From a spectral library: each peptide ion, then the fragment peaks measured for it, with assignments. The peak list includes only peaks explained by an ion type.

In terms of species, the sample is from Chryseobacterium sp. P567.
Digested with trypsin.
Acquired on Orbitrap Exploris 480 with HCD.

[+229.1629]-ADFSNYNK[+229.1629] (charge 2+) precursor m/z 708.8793
230.170|1.00 <intact tag>
273.212|0.16 <a1>
301.207|0.20 <b1>
376.276|0.26 <y1>
416.234|0.79 <b2>
473.292|0.03 <y2-NH3>
490.318|0.22 <y2>
535.307|0.07 <a3>
563.302|0.16 <b3>
622.338|0.05 <a4>
650.335|0.14 <b4>
653.382|0.19 <y3>
699.874|0.17 <p-H2O++>
700.367|0.26 <p-NH3++>
736.384|0.06 <a5>
746.367|0.02 <b5-H2O>
750.396|0.04 <y4-NH3>
764.376|0.26 <b5>
767.424|0.14 <y4>
837.429|0.02 <y5-NH3>
854.455|0.23 <y5>
899.443|0.10 <a6>
927.439|0.19 <b6>
984.494|0.04 <y6-NH3>
1001.524|0.41 <y6>
1013.490|0.04 <a7>
1041.483|0.18 <b7>
1099.528|0.03 <y7-NH3>
1116.552|0.22 <y7>
Match confidence: 99%

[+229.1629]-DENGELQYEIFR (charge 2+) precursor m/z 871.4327
112.087|0.07 <immonium R-NH3>
120.081|0.19 <immonium F>
136.076|0.36 <immonium Y>
158.092|0.16 <y1-NH3>
175.119|0.81 <y1>
230.170|0.46 <intact tag>
242.150|0.11 <internal LQ>
293.113|0.14 <internal YE>
305.161|0.34 <y2-NH3>
322.187|0.17 <y2>
345.197|0.57 <b1>
418.244|0.10 <y3-NH3>
435.271|0.39 <y3>
446.245|0.19 <a2>
474.240|0.32 <b2>
560.289|0.08 <a3>
564.313|0.08 <y4>
588.282|0.24 <b3>
645.304|0.17 <b4>
727.376|0.17 <y5>
746.352|0.17 <a5>
774.346|1.00 <b5>
855.434|0.13 <y6>
859.437|0.06 <a6>
862.427|0.35 <p-H2O++>
862.919|0.67 <p-NH3++>
887.429|0.53 <b6>
968.519|0.42 <y7>
987.489|0.10 <a7>
998.465|0.06 <b7-NH3>
1015.488|0.78 <b7>
1097.561|0.09 <y8>
1150.561|0.06 <a8>
1154.583|0.27 <y9>
1178.552|0.23 <b8>
1251.600|0.10 <y10-NH3>
1268.627|0.38 <y10>
1279.596|0.09 <a9>
1290.566|0.07 <b9-NH3>
1307.595|0.64 <b9>
1379.661|0.09 <y11-H2O>
1380.644|0.07 <y11-NH3>
1397.669|0.55 <y11>
1420.679|0.17 <b10>
Match confidence: 99%

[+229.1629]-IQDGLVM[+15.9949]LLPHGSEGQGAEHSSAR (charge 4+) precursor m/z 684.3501
110.071|0.48 <immonium H>
175.119|0.13 <y1>
195.087|0.08 <internal HG>
207.124|0.16 <internal PH-CO>
230.170|0.13 <intact tag>
233.132|0.09 <internal M[+15.9949]L-CO>
235.119|0.44 <internal PH>
247.111|0.08 <internal VM[+15.9949]>
261.126|0.07 <internal M[+15.9949]L>
279.143|0.22 <y5++>
333.188|0.10 <y3>
334.659|0.06 <y6-H2O++>
343.254|0.09 <b1>
407.694|0.08 <y8++>
420.220|0.40 <y4>
470.543|0.19 <y14+++>
471.313|0.06 <b2>
500.233|0.06 <y10++>
502.894|0.15 <y15+++>
557.279|0.36 <y5>
586.340|0.18 <b3>
636.782|0.21 <y13++>
643.361|0.47 <b4>
686.322|0.22 <y6>
696.305|0.08 <y14-H2O++>
696.804|0.09 <y14-NH3++>
705.311|0.46 <y14++>
728.450|0.18 <a5>
744.832|0.20 <y15-H2O++>
753.837|0.65 <y15++>
756.445|1.00 <b5>
757.359|0.08 <y7>
814.379|0.25 <y8>
855.512|0.59 <b6>
938.549|0.17 <b7-CH4SO>
999.459|0.14 <y10>
1002.548|0.33 <b7>
1051.634|0.12 <b8-CH4SO>
1115.632|0.17 <b8>
1128.502|0.06 <y11>
1164.719|0.10 <b9-CH4SO>
1215.536|0.10 <y12>
1228.717|0.12 <b9>
1272.556|0.39 <y13>
1506.666|0.07 <y15>
Match confidence: 99%

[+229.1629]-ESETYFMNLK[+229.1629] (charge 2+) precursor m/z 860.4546
120.081|0.08 <immonium F>
136.076|0.04 <immonium Y>
230.170|1.00 <intact tag>
331.218|0.26 <a1>
359.213|0.48 <b1>
376.276|0.64 <y1>
418.249|0.07 <a2>
446.245|0.21 <b2>
489.359|0.31 <y2>
547.292|0.18 <a3>
557.276|0.03 <b3-H2O>
575.287|0.49 <b3>
586.377|0.05 <y3-NH3>
603.402|0.41 <y3>
648.339|0.11 <a4>
658.323|0.07 <b4-H2O>
676.335|0.47 <b4>
734.442|0.39 <y4>
811.402|0.20 <a5>
821.387|0.10 <b5-H2O>
839.397|0.58 <b5>
851.448|0.28 <p-H2O++>
881.509|0.40 <y5>
958.470|0.15 <a6>
986.466|0.59 <b6>
1044.574|0.25 <y6>
1089.512|0.05 <a7>
1117.506|0.35 <b7>
1145.622|0.25 <y7>
1203.556|0.06 <a8>
1231.549|0.43 <b8>
1274.666|0.09 <y8>
1316.641|0.05 <a9>
1344.635|0.22 <b9>
1361.696|0.29 <y9>
Match confidence: 99%

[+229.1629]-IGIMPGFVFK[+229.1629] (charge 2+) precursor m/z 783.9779
230.170|0.89 <intact tag>
315.259|0.31 <a1>
343.255|0.30 <b1>
376.275|0.39 <y1>
400.275|0.60 <b2>
485.365|0.23 <a3>
513.357|0.74 <b3>
523.344|0.39 <y2>
644.400|0.61 <b4>
923.554|1.00 <y6>
945.540|0.17 <b7>
1044.604|0.19 <b8>
1054.598|0.40 <y7>
1167.677|0.14 <y8>
1224.695|0.12 <y9>
Match confidence: 99%